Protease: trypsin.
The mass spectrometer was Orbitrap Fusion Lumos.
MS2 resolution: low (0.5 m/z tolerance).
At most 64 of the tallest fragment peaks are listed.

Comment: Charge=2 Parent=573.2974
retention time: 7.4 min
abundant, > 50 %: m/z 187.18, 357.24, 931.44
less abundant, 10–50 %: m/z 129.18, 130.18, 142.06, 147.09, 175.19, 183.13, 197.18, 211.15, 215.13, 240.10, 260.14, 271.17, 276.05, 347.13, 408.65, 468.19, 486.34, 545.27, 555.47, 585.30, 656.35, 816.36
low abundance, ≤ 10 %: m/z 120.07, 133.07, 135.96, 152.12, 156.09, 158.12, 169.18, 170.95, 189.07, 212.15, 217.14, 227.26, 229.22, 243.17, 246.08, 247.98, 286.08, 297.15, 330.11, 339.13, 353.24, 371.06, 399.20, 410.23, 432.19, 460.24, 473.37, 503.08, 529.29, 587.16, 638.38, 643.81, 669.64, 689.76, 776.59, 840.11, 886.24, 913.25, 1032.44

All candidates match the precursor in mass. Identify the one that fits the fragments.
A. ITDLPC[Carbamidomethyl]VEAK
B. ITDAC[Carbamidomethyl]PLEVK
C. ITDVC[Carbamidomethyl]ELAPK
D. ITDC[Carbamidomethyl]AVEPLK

Best fit: D

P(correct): 99%
Peak annotations: [(147.09, "y1"), (260.14, "y2"), (357.24, "y3"), (486.34, "y4"), (585.30, "y5"), (656.35, "y6"), (816.36, "y7"), (408.65, "y7 2+"), (931.44, "y8"), (1032.44, "y9"), (215.13, "b2"), (330.11, "b3"), (886.24, "b8"), (243.17, "y2-NH3"), (339.13, "y3-H2O"), (468.19, "y4-H2O"), (638.38, "y6-H2O"), (197.18, "b2-H2O"), (187.18, "a2")]